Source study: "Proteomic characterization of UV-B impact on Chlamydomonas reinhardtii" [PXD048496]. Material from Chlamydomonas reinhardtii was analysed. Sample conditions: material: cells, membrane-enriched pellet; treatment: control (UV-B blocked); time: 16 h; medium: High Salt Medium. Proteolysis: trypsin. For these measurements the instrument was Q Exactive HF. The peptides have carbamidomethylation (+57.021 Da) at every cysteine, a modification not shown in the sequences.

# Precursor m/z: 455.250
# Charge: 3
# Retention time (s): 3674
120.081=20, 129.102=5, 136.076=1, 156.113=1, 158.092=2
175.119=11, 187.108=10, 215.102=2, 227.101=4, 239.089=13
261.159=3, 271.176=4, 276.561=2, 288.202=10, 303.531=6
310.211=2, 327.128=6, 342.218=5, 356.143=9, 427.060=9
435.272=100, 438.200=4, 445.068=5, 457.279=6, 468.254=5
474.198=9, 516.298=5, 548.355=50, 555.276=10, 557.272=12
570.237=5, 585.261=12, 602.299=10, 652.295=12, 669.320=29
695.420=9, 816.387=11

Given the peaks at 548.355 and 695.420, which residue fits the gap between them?
Gap 147.065: phenylalanine (F), residue mass 147.068.

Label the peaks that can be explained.
175.119 = y1 +R; 288.202 = y2 +L; 435.272 = y3 +F; 548.355 = y4 +L; 695.420 = y5 +F; 215.102 = b2 +DV; 555.276 = b5 +KPD; 669.320 = b6 +N; 816.387 = b7 +F; 158.092 = y1-NH3; 271.176 = y2-NH3; 652.295 = b6-NH3; 187.108 = a2; 261.159 = internal-FL; 327.128 = internal-PDN; 474.198 = internal-PDNF; 120.081 = F immonium

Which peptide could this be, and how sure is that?
#1 DVKPDNFLFLR	firm, 99%

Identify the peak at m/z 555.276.
m/z 555.276 represents b5, namely the first 5 residues (DVKPD), charge 1+.